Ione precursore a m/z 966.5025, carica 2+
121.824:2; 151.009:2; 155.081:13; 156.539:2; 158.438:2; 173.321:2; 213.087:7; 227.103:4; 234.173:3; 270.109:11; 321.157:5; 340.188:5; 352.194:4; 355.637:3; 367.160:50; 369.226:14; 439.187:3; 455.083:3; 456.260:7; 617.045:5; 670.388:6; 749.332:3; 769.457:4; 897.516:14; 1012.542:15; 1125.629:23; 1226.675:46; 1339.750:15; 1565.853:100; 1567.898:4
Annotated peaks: 369.226 is y3; 456.260 is y4; 670.388 is y6; 769.457 is y7; 897.516 is y8; 1012.542 is y9; 1125.629 is y10; 1226.675 is y11; 1339.750 is y12; 1565.853 is y14; 155.081 is b2; 367.160 is b4; 352.194 is y3-NH3; 213.087 is internal PD; 227.103 is internal PE; 270.109 is internal GPD; 340.188 is internal PEL
Possible sequences:
1) PGPDPELTLDQVTISPPR: 0.99
PTMs: none; Chemical formula: C85H138N22O29; Theoretical neutral mass: 1931.0000 Da; Precursor mass error: -4.9 ppm; Share of listed intensity explained: 89%; Protein's organism: Trichoplusia ni; Observed mass: 1930.990 Da; Specificity: one end was not made by the enzyme

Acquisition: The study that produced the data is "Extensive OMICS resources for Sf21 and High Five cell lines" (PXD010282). The study covers Spodoptera frugiperda and Trichoplusia ni. The sample: strain: High Five; material: cells; extract: tryptic peptides, high pH reversed-phase prefractionated; method: MaxQuant Andromeda peak list, HCD FTMS. The digest was prepared with trypsin. These are deconvoluted peaks, so an ion of higher charge, the precursor included, can appear at its 1+ m/z.